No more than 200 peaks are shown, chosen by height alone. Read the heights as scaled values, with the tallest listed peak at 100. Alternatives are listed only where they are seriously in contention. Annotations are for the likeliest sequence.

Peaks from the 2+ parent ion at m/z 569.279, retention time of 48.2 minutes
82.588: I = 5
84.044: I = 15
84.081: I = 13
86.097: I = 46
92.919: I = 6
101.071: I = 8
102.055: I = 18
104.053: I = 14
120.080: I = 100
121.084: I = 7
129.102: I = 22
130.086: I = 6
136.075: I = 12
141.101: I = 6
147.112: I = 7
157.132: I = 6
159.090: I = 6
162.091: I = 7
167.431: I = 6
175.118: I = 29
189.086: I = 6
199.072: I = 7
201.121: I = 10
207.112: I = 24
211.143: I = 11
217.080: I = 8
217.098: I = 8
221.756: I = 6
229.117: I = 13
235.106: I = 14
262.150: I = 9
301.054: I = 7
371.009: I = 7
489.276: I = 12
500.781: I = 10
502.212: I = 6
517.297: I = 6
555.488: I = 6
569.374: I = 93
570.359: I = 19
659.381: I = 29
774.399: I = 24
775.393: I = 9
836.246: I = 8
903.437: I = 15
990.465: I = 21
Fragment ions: 175.118 -> y1; 262.150 -> y2; 489.276 -> y4; 659.381 -> y6; 774.399 -> y7; 235.106 -> b2; 217.098 -> b2-H2O; 207.112 -> a2; 189.086 -> int. SE-CO; 199.072 -> int. SE-H2O; 201.121 -> int. LS; 217.080 -> int. SE; 84.044 -> imm(E-H2O); 86.097 -> imm(L/I); 102.055 -> imm(E); 120.080 -> imm(F); 121.084 -> imm(F) isotope
Peptide matches:
- FSEDGINLSR 99%
Mods: none; Molecular formula: C48H76N14O18; Monoisotopic mass: 1136.5462 Da; Matched intensity: 50%; Bond coverage: 6 of 9; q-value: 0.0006; Source protein: Acetoacetate metabolism regulatory protein AtoC (atoC, A0A0K2GCK2); Residues: 406-415; Organism: Nitrospira moscoviensis; Neutral mass: 1136.543 Da

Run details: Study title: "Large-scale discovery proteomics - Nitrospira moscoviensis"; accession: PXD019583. The biological source of the sample is Nitrospira moscoviensis. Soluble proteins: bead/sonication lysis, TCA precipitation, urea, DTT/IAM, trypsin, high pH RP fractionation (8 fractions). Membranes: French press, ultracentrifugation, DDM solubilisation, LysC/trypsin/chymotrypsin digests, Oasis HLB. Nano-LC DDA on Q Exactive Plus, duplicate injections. The protein sample was treated with trypsin for digestion.